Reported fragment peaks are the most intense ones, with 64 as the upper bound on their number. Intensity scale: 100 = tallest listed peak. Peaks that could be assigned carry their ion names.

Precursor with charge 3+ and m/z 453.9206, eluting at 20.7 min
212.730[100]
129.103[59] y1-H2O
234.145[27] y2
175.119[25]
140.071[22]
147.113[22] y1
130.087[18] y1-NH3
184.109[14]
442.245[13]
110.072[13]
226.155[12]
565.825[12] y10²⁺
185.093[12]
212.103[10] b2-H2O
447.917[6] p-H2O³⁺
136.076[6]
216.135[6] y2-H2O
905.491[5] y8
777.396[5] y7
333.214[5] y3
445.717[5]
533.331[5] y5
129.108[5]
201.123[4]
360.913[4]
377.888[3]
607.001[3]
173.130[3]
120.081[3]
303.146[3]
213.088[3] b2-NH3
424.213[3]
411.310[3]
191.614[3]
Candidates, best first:
  QTPKKDESLVSK (prob. 0.99)
Modifications: none | Formula: C58H102N16O21 | Calculated mass: 1358.7405 Da | Mass error: -0.4 ppm | Explained intensity: 42% | Cleavages seen: 7 of 11 | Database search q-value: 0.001 | Taxon: Homo sapiens

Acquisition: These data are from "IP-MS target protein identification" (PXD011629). Conditions of this sample: material: SDS-PAGE gel band of immunoprecipitate; treatment: immunoprecipitation with monoclonal antibody; extract: antibody pull-down, in-gel digest. The protease here was trypsin. Fragmentation technique: HCD.